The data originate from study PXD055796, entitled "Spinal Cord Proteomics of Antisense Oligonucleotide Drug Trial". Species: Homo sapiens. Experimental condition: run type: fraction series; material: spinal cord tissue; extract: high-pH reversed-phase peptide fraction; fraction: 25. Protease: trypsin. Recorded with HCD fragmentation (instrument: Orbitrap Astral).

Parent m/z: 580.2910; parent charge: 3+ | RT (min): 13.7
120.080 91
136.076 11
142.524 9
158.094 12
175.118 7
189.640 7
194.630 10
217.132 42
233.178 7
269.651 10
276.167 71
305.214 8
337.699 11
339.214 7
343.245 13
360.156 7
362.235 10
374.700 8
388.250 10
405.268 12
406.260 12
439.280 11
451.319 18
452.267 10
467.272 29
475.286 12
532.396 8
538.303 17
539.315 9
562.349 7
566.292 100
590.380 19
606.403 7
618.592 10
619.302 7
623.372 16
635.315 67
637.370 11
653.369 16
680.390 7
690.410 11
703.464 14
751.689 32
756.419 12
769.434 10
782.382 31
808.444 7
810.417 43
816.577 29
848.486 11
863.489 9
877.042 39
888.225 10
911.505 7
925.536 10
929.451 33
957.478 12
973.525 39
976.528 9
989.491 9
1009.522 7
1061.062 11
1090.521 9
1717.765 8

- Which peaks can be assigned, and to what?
  566.292 (b2), 120.080 (imm. F), 276.167 (y2), 635.315 (y5), 810.417 (b4), 929.451 (y7), 782.382 (y6), 538.303 (a2), 158.094 (y1-NH3), 957.478 (b5), 406.260 (b1), 305.214 (whole tag), 360.156 (internal-PFD), 175.118 (y1)

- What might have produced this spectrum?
  * [TMTpro]-TC[Carbamidomethyl]PFFFPFDTR (99%)